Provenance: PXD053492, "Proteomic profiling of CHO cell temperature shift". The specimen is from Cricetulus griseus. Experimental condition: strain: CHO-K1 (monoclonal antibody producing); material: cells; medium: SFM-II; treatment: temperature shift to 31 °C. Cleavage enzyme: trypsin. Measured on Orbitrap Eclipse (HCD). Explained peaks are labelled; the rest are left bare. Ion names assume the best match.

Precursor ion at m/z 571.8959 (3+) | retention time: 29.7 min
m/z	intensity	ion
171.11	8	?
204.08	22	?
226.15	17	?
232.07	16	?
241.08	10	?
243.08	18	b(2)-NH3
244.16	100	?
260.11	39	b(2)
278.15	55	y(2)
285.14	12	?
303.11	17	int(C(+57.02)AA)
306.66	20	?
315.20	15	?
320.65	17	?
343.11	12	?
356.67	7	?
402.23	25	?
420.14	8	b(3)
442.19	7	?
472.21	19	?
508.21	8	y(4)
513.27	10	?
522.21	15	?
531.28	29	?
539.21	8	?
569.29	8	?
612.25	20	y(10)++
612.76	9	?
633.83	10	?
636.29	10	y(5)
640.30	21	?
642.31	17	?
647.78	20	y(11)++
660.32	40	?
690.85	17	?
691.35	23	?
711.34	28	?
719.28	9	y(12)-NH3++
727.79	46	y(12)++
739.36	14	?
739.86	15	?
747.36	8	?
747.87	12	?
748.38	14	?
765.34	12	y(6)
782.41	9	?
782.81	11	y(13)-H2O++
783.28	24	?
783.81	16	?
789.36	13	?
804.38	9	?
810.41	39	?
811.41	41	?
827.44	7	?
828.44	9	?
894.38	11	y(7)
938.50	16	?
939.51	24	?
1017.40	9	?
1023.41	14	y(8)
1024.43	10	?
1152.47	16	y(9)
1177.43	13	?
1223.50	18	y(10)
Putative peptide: MQC(+57.02)AAEEEEKDDMK
Reliability: 0.99
Other contenders: none in contention
Explained intensity: 28% | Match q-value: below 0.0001 | Species: Cricetulus griseus | Residues whose order the peaks leave open: M1-Q2, M13-K14
Likely co-fragmented peptide: ADREPAAVKPTENNEEESAPK/4 at m/z 571.28, with y(2) at 244.16, y(3) at 315.20, y(4) at 402.23, y(5) at 531.28, b(6) at 640.30, y(6) at 660.32, b(7) at 711.34, y(7) at 789.36, b(8) at 810.41, b(9) at 938.50